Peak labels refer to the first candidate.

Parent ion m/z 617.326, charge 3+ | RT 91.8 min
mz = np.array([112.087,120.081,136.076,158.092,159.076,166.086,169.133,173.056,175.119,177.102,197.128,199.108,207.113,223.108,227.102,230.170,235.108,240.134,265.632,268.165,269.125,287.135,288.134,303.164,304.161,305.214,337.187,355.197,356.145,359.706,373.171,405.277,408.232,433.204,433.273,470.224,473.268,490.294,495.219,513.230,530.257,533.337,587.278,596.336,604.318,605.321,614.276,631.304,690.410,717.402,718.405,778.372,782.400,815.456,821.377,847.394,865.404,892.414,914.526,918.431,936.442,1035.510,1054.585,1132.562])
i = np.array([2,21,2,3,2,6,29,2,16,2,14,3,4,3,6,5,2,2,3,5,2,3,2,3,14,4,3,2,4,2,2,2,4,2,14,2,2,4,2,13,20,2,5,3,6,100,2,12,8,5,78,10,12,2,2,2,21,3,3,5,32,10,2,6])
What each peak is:
ion	m/z
y1 +R	175.119
y2 +E	304.161
y3 +E	433.204
y4 +P	530.257
y4^2+	265.632
y5 +T	631.304
y6 +F	778.372
y7 +S	865.404
y8 +A	936.442
y9 +V	1035.510
y10 +P	1132.562
b1 +[TMTpro]-Q	433.273
b2 +G	490.294
b3 +D	605.321
b4 +L	718.405
b5 +P	815.456
b6 +V	914.526
y1-NH3	158.092
y2-NH3	287.135
y4-NH3	513.230
y5-NH3	614.276
y7-H2O	847.394
y8-H2O	918.431
b2-NH3	473.268
b8-H2O	1054.585
a1	405.277
a4	690.410
int AS	159.076
int PV-CO	169.133
int GD	173.056
int PV	197.128
int TP	199.108
int SF-CO	207.113
int PE	227.102
int SF	235.108
int PVA	268.165
int PVAS	355.197
int PEE	356.145
imm. R-NH3	112.087
imm. F	120.081
intact tag	305.214
Interpretation: [TMTpro]-QGDLPVASFTPEER
Estimated confidence: confident
PTMs: a TMTpro tag on the N-terminus | Calculated mass: 1848.9542 Da | Backbone bonds with an ion: 13 of 13 | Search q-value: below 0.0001 | Protein: EPM2A-interacting protein 1 (EPM2AIP1, Q7L775) | Location: 83-96 | Order not fixed by the main ion series: none

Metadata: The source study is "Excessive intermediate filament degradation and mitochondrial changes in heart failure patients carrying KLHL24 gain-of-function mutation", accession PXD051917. The analysed material came from Homo sapiens. Peptides were produced with trypsin as the protease. The spectra come from Orbitrap Exploris 480, and fragmentation was by HCD.